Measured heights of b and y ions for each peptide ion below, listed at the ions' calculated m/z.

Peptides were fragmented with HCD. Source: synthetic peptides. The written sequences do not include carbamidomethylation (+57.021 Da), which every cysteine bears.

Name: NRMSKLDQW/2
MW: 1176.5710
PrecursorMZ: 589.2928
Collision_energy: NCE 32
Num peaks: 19
205.10 22 y(1)
271.15 15 b(2)
309.16 2 b(5)(2+)
333.16 23 y(2)
365.71 9 b(6)(2+)
402.19 14 b(3)
423.22 52 b(7)(2+)
448.18 6 y(3)
487.25 39 b(8)(2+)
489.22 29 b(4)
532.27 2 y(8)(2+)
561.27 3 y(4)
617.32 43 b(5)
689.36 5 y(5)
730.40 43 b(6)
776.39 4 y(6)
845.43 100 b(7)
907.43 4 y(7)
973.49 20 b(8)

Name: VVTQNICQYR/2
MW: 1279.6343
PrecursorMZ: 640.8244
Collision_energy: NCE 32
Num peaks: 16
175.12 15 y(1)
199.14 48 b(2)
300.19 7 b(3)
338.18 15 y(2)
370.18 1 y(5)(2+)
466.24 16 y(3)
491.23 4 y(7)(2+)
541.76 6 y(8)(2+)
542.29 3 b(5)
626.27 79 y(4)
655.38 2 b(6)
739.36 37 y(5)
853.40 96 y(6)
981.46 35 y(7)
1082.50 100 y(8)
1181.57 5 y(9)

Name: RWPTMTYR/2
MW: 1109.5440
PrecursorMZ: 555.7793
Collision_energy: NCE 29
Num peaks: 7
175.12 67 y(1)
343.19 17 b(2)
672.33 33 b(5)
768.37 100 y(6)
773.38 33 b(6)
936.44 33 b(7)
954.45 100 y(7)

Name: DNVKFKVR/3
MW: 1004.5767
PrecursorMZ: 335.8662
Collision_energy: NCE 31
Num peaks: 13
175.12 41 y(1)
201.64 5 y(3)(2+)
230.08 15 b(2)
274.19 49 y(2)
275.18 18 y(4)(2+)
329.15 1 b(3)
339.23 41 y(5)(2+)
388.76 44 y(6)(2+)
402.28 46 y(3)
445.78 10 y(7)(2+)
549.35 100 y(4)
677.45 28 y(5)
776.51 4 y(6)

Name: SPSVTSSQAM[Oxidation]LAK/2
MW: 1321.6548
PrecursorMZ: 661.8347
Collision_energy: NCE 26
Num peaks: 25
147.11 8 y(1)
185.09 30 b(2)
218.15 9 y(2)
272.12 24 b(3)
331.23 7 y(3)
371.19 20 b(4)
472.24 16 b(5)
476.74 6 y(9)(2+)
478.27 6 y(4)
549.31 10 y(5)
559.27 4 b(6)
569.79 4 y(11)(2+)
618.32 37 y(12)(2+)
646.30 1 b(7)
677.37 8 y(6)
764.40 23 y(7)
774.36 2 b(8)
845.40 2 b(9)
851.43 46 y(8)
952.48 100 y(9)
992.44 3 b(10)
1051.55 15 y(10)
1105.52 2 b(11)
1138.58 26 y(11)
1176.56 3 b(12)

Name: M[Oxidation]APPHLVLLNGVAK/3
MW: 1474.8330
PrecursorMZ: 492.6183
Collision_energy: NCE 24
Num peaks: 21
147.11 2 y(1)
218.15 3 y(2)
219.08 15 b(2)
275.63 5 b(5)(2+)
332.17 10 b(6)(2+)
357.73 2 y(7)(2+)
374.24 2 y(4)
381.70 5 b(7)(2+)
438.24 2 b(8)(2+)
463.81 1 y(9)(2+)
488.28 8 y(5)
532.33 7 y(10)(2+)
550.24 5 b(5)
580.32 1 b(11)(2+)
580.86 11 y(11)(2+)
601.37 11 y(6)
629.39 100 y(12)(2+)
664.91 8 y(13)(2+)
714.45 20 y(7)
813.52 12 y(8)
926.60 3 y(9)